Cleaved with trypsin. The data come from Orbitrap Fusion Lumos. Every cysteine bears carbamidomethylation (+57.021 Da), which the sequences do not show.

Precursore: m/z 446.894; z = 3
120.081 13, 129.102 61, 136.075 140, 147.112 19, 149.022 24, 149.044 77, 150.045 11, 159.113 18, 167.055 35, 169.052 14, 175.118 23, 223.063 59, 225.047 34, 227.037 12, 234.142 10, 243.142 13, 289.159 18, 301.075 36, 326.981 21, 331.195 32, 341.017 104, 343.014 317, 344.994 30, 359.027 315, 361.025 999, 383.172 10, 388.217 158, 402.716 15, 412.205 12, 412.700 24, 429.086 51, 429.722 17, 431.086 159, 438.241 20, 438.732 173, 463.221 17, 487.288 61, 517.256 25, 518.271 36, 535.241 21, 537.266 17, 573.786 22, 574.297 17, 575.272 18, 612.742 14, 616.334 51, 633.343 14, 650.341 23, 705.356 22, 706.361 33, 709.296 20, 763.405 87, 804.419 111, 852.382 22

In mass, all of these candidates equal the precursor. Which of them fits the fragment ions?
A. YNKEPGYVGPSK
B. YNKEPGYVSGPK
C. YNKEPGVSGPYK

The answer is A.

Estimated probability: 0.99
Assignments: 129.102 [y(1)-H2O], 136.075 [imm. Y], 147.112 [y(1)], 234.142 [y(2)], 331.195 [y(3)], 388.217 [y(4)], 402.716 [y(8)²⁺], 487.288 [y(5)], 535.241 [b(4)], 650.341 [y(6)], 804.419 [y(8)], 852.382 [b(7)]